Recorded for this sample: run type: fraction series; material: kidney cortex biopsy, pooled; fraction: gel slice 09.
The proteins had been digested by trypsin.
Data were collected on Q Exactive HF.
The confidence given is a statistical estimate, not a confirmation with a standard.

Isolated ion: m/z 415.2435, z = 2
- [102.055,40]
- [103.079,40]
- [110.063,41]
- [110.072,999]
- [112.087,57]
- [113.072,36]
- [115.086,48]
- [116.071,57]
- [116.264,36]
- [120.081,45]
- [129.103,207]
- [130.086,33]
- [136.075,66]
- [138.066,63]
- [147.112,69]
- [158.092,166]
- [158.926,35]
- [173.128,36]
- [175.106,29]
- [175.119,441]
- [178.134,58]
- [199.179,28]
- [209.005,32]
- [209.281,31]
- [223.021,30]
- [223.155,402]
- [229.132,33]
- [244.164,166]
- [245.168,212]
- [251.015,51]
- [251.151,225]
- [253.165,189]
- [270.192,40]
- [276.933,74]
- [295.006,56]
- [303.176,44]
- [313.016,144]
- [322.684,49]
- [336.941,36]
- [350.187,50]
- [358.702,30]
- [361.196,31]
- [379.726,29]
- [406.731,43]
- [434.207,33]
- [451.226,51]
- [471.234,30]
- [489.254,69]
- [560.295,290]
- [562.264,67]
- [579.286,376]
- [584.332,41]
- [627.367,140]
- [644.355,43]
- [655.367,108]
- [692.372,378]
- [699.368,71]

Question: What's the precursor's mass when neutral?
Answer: Take the m/z, subtract 1.00728, multiply what remains by 2, and you get 828.472 Da.

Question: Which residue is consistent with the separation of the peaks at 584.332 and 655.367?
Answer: The peaks are 71.035 apart, matching alanine (A) with residue mass 71.037.

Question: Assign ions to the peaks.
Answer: 175.119: y1 | 560.295: y5 | 253.165: b2-NH3 | 158.092: y1-NH3 | 655.367: b6 | 699.368: y6-NH3 | 489.254: y4 | 112.087: R-NH3 immonium | 350.187: y6-NH3²⁺ | 303.176: y3 | 406.731: precursor-NH3²⁺ | 584.332: b5 | 270.192: b2 | 229.132: y2-NH3 | 358.702: y6²⁺

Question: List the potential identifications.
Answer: LRAWGAR (99%)

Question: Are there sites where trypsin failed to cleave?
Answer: 1 missed: after R2.

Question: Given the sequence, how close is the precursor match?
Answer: Theoretical m/z = 415.2432, thus error = +0.7 ppm.